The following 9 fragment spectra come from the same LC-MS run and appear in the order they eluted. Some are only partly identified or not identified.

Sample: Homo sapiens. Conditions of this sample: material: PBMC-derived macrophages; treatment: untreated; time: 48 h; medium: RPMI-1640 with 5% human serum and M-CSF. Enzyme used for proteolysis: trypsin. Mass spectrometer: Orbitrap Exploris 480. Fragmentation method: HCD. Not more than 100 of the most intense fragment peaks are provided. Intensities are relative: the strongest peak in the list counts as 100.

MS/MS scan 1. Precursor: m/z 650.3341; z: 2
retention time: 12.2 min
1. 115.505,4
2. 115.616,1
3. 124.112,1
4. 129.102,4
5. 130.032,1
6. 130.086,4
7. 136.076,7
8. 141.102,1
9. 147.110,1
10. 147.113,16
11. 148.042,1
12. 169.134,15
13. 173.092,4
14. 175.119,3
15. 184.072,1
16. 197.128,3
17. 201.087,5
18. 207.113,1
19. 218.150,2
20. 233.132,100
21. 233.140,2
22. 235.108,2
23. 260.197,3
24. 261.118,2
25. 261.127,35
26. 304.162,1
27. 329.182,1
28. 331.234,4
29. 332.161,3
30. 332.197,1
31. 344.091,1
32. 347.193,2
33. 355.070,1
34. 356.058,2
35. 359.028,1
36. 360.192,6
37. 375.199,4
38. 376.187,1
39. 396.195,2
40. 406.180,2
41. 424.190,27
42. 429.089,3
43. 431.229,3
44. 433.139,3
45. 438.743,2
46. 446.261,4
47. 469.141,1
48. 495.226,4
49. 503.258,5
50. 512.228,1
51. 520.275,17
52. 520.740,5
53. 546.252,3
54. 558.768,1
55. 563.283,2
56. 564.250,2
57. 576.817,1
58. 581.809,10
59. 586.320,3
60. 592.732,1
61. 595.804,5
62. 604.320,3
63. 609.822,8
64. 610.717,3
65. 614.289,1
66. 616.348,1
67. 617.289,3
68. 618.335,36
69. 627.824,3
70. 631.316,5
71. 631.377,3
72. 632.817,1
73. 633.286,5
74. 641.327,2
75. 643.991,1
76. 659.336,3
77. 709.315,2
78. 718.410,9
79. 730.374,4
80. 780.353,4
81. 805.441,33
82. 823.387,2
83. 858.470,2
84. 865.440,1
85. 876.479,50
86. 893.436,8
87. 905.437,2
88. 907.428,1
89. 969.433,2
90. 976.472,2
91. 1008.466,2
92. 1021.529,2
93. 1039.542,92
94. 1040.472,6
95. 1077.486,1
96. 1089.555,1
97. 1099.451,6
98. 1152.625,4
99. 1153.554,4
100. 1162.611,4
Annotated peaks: 129.102 [y(1)-H2O], 130.086 [y(1)-NH3], 136.076 [Imm-Y], 147.113 [y(1)], 197.128 [b(2)-CH4SO], 207.113 [internal YA-CO], 233.132 [a(2)], 235.108 [internal YA], 260.197 [y(2)], 261.127 [b(2)], 331.234 [y(3)], 360.192 [b(3)-CH4SO], 396.195 [a(3)], 406.180 [b(3)-H2O], 424.190 [b(3)], 431.229 [b(4)-CH4SO], 438.743 [y(8)(2+)], 446.261 [y(4)], 495.226 [b(4)], 512.228 [b(9)-NH3(2+)], 520.275 [y(9)(2+)], 520.740 [b(9)(2+)], 564.250 [b(5)-H2O], 576.817 [y(10)(2+)], 618.335 [prec-CH4SO(2+)], 631.377 [y(5)], 641.327 [prec-H2O(2+)], 718.410 [y(6)], 805.441 [y(7)], 858.470 [y(8)-H2O], 876.479 [y(8)], 905.437 [b(8)-CH4SO], 969.433 [b(8)], 976.472 [b(9)-CH4SO], 1021.529 [y(9)-H2O], 1039.542 [y(9)], 1040.472 [b(9)], 1089.555 [b(10)-CH4SO], 1152.625 [y(10)], 1153.554 [b(10)]
Candidates, best first:
* M(ox)IYASSK(cam)DAIK - 75%

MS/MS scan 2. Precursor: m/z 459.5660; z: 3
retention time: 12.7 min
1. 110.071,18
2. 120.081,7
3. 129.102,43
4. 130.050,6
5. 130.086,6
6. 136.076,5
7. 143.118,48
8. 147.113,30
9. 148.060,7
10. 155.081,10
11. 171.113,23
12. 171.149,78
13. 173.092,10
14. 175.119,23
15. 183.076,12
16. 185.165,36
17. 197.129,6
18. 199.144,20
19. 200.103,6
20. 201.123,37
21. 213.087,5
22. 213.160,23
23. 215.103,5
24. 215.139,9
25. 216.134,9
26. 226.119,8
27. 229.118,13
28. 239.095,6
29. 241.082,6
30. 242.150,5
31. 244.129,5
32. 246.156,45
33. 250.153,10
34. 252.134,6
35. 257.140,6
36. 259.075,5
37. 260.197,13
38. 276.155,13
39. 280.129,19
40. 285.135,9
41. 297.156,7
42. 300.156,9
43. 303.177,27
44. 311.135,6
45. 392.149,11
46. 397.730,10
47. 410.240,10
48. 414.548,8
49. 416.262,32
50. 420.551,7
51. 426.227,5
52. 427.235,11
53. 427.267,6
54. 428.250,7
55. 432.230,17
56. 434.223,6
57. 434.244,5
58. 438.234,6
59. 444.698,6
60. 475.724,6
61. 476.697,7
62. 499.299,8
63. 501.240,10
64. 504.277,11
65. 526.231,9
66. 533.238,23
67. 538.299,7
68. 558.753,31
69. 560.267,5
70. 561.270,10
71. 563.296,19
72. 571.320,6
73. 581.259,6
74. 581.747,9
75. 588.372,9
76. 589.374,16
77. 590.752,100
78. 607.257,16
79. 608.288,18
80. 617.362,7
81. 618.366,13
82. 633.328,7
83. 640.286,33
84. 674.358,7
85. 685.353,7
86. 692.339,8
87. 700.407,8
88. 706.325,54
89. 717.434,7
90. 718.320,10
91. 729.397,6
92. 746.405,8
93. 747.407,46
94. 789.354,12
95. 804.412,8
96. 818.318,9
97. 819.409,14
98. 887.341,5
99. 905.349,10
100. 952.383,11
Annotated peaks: 175.119 [y(1)], 297.156 [b(2)-H2O], 303.177 [y(2)], 410.240 [b(3)-H2O], 416.262 [y(3)], 428.250 [b(3)], 438.234 [prec-CH4SO(3+)], 499.299 [y(4)-CH4SO], 538.299 [b(4)-H2O], 563.296 [y(4)], 685.353 [b(5)], 692.339 [y(5)]
Candidates, best first:
* EK(cam)LQEEM(ox)LQR - 40%

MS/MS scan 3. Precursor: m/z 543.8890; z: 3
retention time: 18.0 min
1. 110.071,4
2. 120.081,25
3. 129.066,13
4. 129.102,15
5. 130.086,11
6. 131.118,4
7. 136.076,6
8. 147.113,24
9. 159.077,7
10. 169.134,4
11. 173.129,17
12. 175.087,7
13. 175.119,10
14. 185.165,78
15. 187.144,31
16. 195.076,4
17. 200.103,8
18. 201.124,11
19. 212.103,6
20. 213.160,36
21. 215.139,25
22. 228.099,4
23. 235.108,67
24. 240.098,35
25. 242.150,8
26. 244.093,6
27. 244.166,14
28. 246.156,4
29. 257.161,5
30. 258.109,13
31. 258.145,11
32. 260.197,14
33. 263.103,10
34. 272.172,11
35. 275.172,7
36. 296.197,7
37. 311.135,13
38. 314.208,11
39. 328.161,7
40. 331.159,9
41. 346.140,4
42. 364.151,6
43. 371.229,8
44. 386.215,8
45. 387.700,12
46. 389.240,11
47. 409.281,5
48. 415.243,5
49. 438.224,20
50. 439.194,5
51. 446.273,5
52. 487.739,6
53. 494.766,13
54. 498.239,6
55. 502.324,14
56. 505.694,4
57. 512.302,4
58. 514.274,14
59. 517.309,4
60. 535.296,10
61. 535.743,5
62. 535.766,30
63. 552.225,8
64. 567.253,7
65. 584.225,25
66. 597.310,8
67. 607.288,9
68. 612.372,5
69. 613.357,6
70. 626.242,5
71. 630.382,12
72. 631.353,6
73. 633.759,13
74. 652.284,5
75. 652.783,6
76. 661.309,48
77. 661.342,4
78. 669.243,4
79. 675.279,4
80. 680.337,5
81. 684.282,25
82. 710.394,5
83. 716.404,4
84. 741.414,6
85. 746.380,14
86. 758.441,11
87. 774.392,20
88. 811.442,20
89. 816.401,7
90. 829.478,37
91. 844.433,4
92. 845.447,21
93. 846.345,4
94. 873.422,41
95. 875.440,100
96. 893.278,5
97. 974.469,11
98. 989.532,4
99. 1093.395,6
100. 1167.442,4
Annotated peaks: 110.071 [Imm-H], 120.081 [Imm-F], 129.102 [y(1)-H2O], 130.086 [y(1)-NH3], 147.113 [y(1)], 235.108 [a(2)], 257.161 [y(2)-H2O], 258.145 [y(2)-NH3], 263.103 [b(2)], 275.172 [y(2)], 346.140 [b(3)-H2O], 364.151 [b(3)], 552.225 [y(10)-CH4SO(2+)], 584.225 [y(10)(2+)], 633.759 [y(11)(2+)], 652.284 [y(12)-CH4SO(2+)], 652.783 [y(12)-CH4SO(2+) 13C], 669.243 [b(12)-H2O(2+)], 675.279 [y(12)-H2O(2+)], 684.282 [y(12)(2+)], 846.345 [y(7)], 1167.442 [y(10)]
Candidates, best first:
* DFTVSAM(diox)HGDM(ox)DQK - 30%
* DFTVSAM(diox)H(ox)GDMDQK - 10%

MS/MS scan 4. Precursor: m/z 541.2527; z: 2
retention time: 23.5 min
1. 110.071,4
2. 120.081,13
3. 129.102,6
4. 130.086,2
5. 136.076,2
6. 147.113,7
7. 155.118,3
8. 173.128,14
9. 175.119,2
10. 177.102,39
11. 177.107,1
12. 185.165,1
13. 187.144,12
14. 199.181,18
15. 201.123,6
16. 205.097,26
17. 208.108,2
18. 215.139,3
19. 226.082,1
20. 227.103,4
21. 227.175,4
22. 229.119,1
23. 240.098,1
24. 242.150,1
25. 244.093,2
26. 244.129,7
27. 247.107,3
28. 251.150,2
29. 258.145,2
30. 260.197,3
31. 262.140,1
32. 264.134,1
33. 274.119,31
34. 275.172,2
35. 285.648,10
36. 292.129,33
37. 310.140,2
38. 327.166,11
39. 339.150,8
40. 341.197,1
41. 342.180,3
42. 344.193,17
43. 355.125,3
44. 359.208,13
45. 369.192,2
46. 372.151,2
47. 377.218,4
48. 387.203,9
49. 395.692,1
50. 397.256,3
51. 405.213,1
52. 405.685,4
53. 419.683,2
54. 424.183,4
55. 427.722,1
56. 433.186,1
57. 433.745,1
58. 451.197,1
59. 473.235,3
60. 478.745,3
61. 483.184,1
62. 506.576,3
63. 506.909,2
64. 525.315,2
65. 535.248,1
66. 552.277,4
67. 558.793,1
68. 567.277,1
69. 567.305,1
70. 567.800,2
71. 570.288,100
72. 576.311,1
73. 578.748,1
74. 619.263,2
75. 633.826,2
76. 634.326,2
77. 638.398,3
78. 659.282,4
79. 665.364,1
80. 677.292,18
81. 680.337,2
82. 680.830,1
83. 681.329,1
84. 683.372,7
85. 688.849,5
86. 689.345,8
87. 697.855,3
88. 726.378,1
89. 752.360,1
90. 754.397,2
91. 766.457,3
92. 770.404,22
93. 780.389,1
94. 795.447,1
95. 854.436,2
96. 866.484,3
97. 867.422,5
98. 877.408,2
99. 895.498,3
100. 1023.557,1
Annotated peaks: 120.081 [Imm-F], 129.102 [y(1)-H2O], 130.086 [y(1)-NH3], 147.113 [y(1)], 177.102 [a(2)], 205.097 [b(2)], 258.145 [y(2)-NH3], 264.134 [a(3)], 274.119 [b(3)-H2O], 275.172 [y(2)], 292.129 [b(3)], 339.150 [y(5)(2+)], 377.218 [a(4)], 387.203 [b(4)-H2O], 395.692 [y(6)(2+)], 405.213 [b(4)], 659.282 [y(5)-H2O], 677.292 [y(5)], 877.408 [y(7)]
Candidates, best first:
* GFSIP(ox)EC(cam)QK - 65%

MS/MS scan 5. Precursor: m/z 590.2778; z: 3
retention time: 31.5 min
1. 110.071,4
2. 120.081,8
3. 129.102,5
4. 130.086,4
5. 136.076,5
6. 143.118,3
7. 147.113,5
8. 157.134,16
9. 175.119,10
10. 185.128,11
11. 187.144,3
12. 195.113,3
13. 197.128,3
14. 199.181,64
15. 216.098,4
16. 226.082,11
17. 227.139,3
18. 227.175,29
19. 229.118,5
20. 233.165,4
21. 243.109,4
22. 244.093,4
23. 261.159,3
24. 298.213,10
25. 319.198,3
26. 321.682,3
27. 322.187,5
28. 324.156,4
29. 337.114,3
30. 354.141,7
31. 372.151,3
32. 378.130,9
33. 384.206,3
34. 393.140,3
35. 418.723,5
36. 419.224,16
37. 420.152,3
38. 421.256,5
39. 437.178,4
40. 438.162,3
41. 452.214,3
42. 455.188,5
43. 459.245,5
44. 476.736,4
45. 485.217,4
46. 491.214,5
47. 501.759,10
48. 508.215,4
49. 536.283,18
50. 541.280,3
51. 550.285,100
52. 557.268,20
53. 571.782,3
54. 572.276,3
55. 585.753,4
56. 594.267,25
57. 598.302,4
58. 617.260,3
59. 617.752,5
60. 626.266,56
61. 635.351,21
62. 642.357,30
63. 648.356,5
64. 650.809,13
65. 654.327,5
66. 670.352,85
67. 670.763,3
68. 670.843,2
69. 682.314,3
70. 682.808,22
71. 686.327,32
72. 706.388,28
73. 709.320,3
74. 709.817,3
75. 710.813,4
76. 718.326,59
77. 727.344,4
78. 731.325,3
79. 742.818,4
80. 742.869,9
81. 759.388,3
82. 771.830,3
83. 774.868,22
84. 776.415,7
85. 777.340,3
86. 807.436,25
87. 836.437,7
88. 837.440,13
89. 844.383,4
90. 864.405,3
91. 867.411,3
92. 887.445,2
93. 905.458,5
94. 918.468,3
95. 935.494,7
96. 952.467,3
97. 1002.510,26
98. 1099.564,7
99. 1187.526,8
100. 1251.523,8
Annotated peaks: 110.071 [Imm-H], 136.076 [Imm-Y], 175.119 [y(1)], 199.181 [a(2)], 227.175 [b(2)], 298.213 [b(3)], 485.217 [y(3)], 598.302 [y(4)], 670.763 [y(10)-H2O(2+)], 727.344 [y(5)], 771.830 [y(12)(2+)], 864.405 [y(6)]
Candidates, best first:
* ILALC(cam)M(diox)GNHELYM(ox)R - 40%

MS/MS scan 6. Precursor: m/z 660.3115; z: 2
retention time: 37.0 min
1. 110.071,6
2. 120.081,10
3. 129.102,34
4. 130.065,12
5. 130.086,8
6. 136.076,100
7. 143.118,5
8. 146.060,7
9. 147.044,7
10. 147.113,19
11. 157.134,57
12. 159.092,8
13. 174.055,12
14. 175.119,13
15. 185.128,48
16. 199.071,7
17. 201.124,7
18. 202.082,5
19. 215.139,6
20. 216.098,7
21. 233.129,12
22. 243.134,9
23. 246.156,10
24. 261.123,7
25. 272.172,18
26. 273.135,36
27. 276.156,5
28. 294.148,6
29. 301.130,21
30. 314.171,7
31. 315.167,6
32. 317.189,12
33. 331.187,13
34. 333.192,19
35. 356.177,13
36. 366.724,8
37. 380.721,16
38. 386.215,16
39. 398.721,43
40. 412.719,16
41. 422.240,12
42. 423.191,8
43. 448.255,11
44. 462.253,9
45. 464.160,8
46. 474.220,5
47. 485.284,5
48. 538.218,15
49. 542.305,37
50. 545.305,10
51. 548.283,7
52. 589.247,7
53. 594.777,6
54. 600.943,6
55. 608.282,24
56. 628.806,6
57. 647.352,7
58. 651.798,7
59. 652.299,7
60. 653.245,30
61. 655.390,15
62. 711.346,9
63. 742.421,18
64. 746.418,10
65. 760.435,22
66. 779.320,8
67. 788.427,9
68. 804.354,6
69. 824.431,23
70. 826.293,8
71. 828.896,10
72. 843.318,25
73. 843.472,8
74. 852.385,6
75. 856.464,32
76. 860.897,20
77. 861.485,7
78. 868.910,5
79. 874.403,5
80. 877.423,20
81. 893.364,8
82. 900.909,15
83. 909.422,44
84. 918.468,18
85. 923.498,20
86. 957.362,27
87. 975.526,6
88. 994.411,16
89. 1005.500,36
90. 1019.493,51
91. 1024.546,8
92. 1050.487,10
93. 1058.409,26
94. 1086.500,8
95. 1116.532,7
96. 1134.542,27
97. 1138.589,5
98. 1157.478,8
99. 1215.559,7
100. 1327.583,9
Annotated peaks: 159.092 [Imm-W], 175.119 [y(1)], 272.172 [y(2)], 273.135 [a(2)], 301.130 [b(2)], 386.215 [y(3)], 464.160 [b(3)], 485.284 [y(4)], 542.305 [y(5)], 594.777 [y(10)-NH3(2+)], 651.798 [prec-NH3(2+)], 652.299 [prec-NH3(2+) 13C], 655.390 [y(6)], 742.421 [y(7)], 856.464 [y(8)], 1019.493 [y(9)]
Candidates, best first:
* NWM(diox)NSLGVNPR - 90%
Theoretical neutral mass: 1318.6088 Da
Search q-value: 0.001
Protein: Plastin-2 (LCP1, P13796)
Position in protein: 402-412

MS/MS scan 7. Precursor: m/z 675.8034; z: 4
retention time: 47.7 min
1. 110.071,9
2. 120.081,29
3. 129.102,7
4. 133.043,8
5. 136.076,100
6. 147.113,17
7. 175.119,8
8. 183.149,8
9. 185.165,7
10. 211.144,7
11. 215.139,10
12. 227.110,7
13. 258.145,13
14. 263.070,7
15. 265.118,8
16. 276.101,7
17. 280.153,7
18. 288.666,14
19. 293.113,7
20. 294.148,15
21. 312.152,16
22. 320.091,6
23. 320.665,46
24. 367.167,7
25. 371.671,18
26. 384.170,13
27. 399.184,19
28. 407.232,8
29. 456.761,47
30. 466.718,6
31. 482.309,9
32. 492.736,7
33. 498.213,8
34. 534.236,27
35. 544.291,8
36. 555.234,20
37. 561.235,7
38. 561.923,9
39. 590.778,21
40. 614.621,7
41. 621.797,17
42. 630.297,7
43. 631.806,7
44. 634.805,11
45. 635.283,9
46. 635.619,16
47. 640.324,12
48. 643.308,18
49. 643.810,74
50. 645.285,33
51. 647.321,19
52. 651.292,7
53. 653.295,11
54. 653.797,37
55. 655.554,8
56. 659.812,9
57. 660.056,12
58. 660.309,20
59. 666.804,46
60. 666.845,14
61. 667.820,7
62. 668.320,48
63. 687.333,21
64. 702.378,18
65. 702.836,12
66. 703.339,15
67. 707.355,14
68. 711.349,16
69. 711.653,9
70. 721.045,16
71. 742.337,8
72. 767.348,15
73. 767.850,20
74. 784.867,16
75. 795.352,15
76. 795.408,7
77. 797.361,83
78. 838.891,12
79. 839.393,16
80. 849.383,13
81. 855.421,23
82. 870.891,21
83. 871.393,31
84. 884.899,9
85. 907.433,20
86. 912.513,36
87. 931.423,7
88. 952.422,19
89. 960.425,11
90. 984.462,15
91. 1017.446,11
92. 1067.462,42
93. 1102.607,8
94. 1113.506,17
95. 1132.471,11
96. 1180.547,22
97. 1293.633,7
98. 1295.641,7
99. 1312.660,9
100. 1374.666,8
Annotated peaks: 110.071 [Imm-H], 129.102 [y(1)-H2O], 133.043 [Imm-C(cam)], 136.076 [Imm-Y], 147.113 [y(1)], 294.148 [y(2)], 407.232 [y(3)], 534.236 [y(8)(2+)], 544.291 [y(4)], 590.778 [y(9)(2+)], 647.321 [y(10)(2+)], 702.836 [y(11)-NH3(2+)], 703.339 [y(11)-NH3(2+) 13C], 707.355 [y(5)], 711.349 [y(11)(2+)], 907.433 [y(7)], 960.425 [y(15)(2+)], 1067.462 [y(8)], 1180.547 [y(9)], 1293.633 [y(10)]
Candidates, best first:
* MVHNGIEYGDM(diox)QLIC(cam)EAYHLM(ox)K - 40%

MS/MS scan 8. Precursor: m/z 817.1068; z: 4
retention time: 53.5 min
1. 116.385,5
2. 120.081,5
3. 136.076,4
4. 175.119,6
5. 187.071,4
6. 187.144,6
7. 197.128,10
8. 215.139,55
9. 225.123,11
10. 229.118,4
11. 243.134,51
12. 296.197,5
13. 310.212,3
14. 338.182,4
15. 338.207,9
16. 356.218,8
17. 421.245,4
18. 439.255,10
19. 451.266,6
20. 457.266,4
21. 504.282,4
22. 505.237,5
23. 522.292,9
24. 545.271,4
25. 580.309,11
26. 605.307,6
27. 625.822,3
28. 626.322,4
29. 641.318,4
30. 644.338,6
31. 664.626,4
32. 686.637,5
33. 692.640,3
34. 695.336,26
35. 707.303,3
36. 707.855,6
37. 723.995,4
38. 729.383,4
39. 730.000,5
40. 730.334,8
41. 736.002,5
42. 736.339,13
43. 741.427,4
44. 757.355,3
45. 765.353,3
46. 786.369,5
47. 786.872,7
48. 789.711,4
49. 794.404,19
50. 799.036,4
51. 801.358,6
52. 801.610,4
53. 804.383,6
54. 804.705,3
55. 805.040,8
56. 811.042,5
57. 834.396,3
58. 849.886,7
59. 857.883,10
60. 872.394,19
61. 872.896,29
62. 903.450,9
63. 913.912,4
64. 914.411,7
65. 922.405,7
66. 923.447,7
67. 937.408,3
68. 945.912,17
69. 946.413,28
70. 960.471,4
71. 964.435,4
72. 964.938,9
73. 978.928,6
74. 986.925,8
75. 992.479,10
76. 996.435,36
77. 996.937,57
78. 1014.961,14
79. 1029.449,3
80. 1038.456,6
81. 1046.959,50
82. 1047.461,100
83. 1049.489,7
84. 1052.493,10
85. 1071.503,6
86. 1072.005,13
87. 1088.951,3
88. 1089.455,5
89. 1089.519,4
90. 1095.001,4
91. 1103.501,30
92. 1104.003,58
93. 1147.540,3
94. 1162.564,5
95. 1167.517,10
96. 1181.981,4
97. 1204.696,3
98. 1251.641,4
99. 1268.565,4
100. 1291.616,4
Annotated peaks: 120.081 [Imm-F], 136.076 [Imm-Y], 545.271 [b(9)(2+)], 641.318 [b(5)], 707.303 [y(18)(3+)], 786.369 [b(6)-H2O], 804.383 [b(6)], 849.886 [y(15)(2+)], 903.450 [b(7)], 914.411 [y(16)(2+)], 922.405 [y(8)], 960.471 [b(8)], 978.928 [y(17)(2+)], 1071.503 [b(9)-H2O], 1088.951 [y(19)(2+)], 1089.455 [y(19)(2+) 13C], 1089.519 [b(9)], 1181.981 [y(21)(2+)]
Candidates, best first:
* AFVHWYVGEGM(diox)EEGEFSEAREDM(ox)AALEK - 40%

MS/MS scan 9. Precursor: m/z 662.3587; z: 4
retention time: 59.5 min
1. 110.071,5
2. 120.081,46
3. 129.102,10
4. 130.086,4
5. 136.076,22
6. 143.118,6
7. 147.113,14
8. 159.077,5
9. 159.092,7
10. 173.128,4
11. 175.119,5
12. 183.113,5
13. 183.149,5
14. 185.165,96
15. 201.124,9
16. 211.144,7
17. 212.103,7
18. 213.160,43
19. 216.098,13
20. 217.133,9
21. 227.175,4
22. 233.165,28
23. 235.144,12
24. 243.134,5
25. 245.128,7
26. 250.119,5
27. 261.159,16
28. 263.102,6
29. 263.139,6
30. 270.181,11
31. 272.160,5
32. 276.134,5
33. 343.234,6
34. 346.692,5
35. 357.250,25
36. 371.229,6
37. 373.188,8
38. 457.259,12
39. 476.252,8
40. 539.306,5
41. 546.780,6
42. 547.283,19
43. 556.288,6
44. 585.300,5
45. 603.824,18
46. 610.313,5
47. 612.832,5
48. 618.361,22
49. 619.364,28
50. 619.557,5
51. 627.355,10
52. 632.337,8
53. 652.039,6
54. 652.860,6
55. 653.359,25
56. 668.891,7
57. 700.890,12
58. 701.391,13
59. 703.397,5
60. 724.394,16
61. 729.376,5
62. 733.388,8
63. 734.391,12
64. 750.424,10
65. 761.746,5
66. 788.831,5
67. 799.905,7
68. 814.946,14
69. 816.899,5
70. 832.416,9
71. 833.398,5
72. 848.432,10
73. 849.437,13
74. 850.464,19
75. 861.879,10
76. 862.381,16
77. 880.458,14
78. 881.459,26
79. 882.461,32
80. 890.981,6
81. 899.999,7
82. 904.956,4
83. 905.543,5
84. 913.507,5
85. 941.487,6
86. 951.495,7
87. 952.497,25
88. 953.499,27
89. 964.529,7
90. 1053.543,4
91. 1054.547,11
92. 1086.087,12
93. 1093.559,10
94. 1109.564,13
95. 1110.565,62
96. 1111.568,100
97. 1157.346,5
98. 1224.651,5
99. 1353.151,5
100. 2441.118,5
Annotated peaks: 110.071 [Imm-H], 120.081 [Imm-F], 129.102 [y(1)-H2O], 130.086 [y(1)-NH3], 147.113 [y(1)], 233.165 [a(2)], 261.159 [b(2)], 357.250 [y(3)], 373.188 [internal QPF], 476.252 [b(4)], 627.355 [y(11)(2+)], 668.891 [y(12)-CH4SO(2+)], 700.890 [y(12)(2+)], 701.391 [y(12)(2+) 13C], 724.394 [y(19)(3+)], 750.424 [y(13)(2+)], 814.946 [y(14)(2+)], 848.432 [b(7)], 850.464 [y(15)(2+)], 899.999 [y(16)(2+)], 1086.087 [y(19)(2+)]
Candidates, best first:
* FLSQPFQVAEVFTGHM(ox)GK(cam)LVPLK - 30%
* FLSQPFQVAEVFTGH(cam)M(ox)GKLVPLK - 5%